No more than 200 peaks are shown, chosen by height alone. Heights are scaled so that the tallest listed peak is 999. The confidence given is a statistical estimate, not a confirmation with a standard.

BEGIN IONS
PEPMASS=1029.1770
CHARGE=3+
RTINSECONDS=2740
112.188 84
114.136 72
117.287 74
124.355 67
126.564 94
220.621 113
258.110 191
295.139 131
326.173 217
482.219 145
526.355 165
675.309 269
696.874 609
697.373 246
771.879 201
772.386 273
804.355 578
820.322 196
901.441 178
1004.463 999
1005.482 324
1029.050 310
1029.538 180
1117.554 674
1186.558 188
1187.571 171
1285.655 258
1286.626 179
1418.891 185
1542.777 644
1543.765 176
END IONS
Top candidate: KINQQESTDAAVQEPSQLISLEEENQR at M+1
Reliability: 90%
Mods: none | Molecular formula: C127H210N38O51 | Theoretical neutral mass: 3083.5007 Da | Share of listed intensity explained: 54% | Species: Homo sapiens | Measured neutral mass: 3084.509 Da (M+1 peak)
Peaks accounted for:
258.110 int QE
675.309 y5
771.879 b14++
772.386 b14++ 13C
804.355 y6
1004.463 y8
1117.554 y9
1186.558 b11
1187.571 b11 13C
1285.655 b12
1542.777 y13

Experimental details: The sample is from Homo sapiens. Digestion enzyme: trypsin. Fragmentation: HCD.